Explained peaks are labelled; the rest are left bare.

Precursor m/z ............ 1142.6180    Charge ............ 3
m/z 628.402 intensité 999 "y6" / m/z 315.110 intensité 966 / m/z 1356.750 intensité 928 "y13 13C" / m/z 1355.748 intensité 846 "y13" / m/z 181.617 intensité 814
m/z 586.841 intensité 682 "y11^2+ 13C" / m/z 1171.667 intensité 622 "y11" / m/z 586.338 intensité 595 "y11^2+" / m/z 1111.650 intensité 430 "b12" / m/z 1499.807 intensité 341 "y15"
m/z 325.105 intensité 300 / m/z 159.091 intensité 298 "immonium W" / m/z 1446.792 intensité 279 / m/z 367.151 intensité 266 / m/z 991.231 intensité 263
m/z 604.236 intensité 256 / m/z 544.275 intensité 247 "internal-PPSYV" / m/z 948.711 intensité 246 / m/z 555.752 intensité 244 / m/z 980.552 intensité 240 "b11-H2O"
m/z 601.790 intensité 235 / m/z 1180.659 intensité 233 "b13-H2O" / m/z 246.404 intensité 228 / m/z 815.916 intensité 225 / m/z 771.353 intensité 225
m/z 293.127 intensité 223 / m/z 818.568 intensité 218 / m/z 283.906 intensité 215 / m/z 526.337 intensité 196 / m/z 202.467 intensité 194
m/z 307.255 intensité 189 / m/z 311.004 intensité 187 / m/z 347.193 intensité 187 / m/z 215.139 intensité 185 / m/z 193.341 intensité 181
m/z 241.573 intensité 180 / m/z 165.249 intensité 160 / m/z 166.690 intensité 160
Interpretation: APLIGLGTFGAISWNTDLVGSPSPPSYVPSALLK (0.60); other (0.40)
Neutral mass: 3424.832 Da

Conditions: The material is from Drosophila melanogaster. Sample conditions: material: ovary; extract: streptavidin-enriched biotinylated peptides. Digestion: trypsin. Fragmentation by HCD; spectra measured on Orbitrap Eclipse.